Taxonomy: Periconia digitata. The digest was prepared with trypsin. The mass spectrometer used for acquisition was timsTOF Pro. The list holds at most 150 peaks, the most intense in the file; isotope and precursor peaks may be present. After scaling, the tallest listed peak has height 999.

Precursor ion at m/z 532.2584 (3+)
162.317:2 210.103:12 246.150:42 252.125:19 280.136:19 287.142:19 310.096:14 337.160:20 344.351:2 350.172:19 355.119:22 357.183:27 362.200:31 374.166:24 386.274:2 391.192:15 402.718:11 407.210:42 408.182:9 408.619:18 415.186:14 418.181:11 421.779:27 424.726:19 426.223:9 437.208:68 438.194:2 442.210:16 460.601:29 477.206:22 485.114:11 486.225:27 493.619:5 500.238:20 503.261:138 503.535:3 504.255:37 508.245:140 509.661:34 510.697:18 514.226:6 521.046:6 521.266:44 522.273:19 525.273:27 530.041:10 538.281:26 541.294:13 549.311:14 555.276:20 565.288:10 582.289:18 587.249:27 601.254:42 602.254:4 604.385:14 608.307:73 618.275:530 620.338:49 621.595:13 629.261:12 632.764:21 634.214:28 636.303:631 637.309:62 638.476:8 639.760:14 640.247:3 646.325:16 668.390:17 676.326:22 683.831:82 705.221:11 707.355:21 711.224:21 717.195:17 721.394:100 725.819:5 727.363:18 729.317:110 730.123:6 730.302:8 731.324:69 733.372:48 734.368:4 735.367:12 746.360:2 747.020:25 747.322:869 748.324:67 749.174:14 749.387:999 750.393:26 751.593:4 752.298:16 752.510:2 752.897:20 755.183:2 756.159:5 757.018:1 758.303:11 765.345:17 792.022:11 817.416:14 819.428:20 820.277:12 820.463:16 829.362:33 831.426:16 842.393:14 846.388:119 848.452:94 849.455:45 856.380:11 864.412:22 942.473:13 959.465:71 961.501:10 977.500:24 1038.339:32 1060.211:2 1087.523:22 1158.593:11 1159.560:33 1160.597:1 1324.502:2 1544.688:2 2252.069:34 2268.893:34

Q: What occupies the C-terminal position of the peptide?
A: Arginine, symbol R.

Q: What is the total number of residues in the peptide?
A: It contains 14 residues.

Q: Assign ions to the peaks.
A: y2+ +AR = 246.15, y4+ +QE = 503.26, y4++ = 252.13, y5+ +D = 618.28, y6+ +E = 747.32, y6++ = 374.17, y7+ +V = 846.39, y8+ +L = 959.47, y9+ +Q = 1087.52, y12++ +AHA = 683.83, b4+ = 437.21, b5+ +A = 508.25, b6+ +Q = 636.30, b7+ +L = 749.39, b8+ +V = 848.45, b8++ = 424.73, b9+ +E = 977.50, y3-H2O+ = 357.18, y4-NH3+ = 486.23, y5-NH3+ = 601.25, y6-H2O+ = 729.32, y6-NH3+ = 730.30, y7-NH3+ = 829.36, y7-NH3++ = 415.19, b4-H2O++ = 210.10, b8-NH3+ = 831.43, a6+ = 608.31, a7+ = 721.39, a8+ = 820.46, internal-AHA = 280.14, internal-HAQ = 337.16, y5-NH3+ M+1 = 602.25, b6+ M+1 = 637.31, y6+ M+1 = 748.32, b7+ M+1 = 750.39, b8+ M+1 = 849.46

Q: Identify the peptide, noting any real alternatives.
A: {"DIAHAQLVEDQEAR": "99%"}

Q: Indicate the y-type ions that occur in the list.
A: y2, y4, y5, y6, y7, y8, y9 and y12.

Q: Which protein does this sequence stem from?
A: Kinesin motor domain-containing protein (PDIGIT_LOCUS701, A0A9W4XDF8), residues 1619 to 1632.

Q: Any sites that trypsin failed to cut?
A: No.

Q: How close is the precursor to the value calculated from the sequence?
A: Calculation gives m/z 532.2655, hence an error of -13.4 ppm.